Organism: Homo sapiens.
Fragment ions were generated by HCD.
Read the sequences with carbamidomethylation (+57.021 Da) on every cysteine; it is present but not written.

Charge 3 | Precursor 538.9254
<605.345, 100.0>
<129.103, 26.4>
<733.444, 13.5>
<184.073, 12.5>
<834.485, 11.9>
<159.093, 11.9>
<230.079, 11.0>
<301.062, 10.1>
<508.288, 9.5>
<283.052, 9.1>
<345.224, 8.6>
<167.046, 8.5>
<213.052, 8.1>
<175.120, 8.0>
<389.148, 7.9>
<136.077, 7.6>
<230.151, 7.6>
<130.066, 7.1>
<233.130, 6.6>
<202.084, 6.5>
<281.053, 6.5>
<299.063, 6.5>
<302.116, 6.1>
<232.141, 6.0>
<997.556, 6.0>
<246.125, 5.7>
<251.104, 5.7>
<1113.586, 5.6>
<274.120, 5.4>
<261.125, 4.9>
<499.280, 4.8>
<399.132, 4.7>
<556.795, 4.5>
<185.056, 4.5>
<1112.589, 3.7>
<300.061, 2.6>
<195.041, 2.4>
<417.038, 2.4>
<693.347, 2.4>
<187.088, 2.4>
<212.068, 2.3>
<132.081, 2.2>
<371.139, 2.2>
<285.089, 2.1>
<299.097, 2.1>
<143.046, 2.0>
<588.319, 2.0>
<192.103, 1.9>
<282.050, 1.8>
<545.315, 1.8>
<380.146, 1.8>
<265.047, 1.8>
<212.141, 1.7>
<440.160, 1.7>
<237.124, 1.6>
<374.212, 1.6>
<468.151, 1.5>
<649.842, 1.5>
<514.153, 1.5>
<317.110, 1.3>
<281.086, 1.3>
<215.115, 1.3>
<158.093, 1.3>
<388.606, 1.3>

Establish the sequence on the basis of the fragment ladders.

The precursor ion (m/z 538.9254, charge 3+) has a neutral mass of 1613.754 Da.

The y ions, taken from the C-terminus, build up from water plus a proton (19.018):
y1 175.120: +156.102 = R
y2 232.141: +57.021 = G
y3 345.224: +113.083 = L/I
y4 508.288: +163.064 = Y
y5 605.345: +97.057 = P
y6 733.444: +128.099 = K
y7 834.485: +101.041 = T
y8 997.556: +163.071 = Y
y9 1112.589: +115.033 = D
The gap from the last y ion to the whole peptide (MH+) is 502.17, which corresponds to a gap (residues unknown)

Reading from the N-terminal end, the b series starts at a proton (1.007):
b2 230.079: +229.072 = tentatively D + N, order unknown
b3 317.110: +87.031 = S

Across the two ladders, b 317.110 to the complement of y 1112.589: 186.07 = W

The steps fix {229.072}SWDYTKPYLGR, where a mass stands for residues that they leave open. Any L could be I.

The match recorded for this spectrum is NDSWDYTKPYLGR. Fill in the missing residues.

229.072: ND, 229.070 by calculation
The peptide's calculated mass is 1613.747 Da.

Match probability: 99%
Annotated peaks:
y1	175.120
y2	232.141
y3	345.224
y4	508.288
y5	605.345
y6	733.444
y7	834.485
y8	997.556
y8++	499.280
y9	1112.589
y9++	556.795
y10++	649.842
y11++	693.347
b2	230.079
b3	317.110
y1-NH3	158.093
y2-NH3	215.115
y5-NH3	588.319
b2-H2O	212.068
b2-NH3	213.052
b3-H2O	299.097
a2	202.084
internal TK-H2O	212.141
internal TK	230.151
internal PY-CO	233.130
internal SW-CO	246.125
internal PY	261.125
internal SW	274.120
internal WD	302.116
internal DSW-H2O	371.139
internal PYL	374.212
internal DYT	380.146
internal DSW	389.148
Y immonium	136.077
W immonium	159.093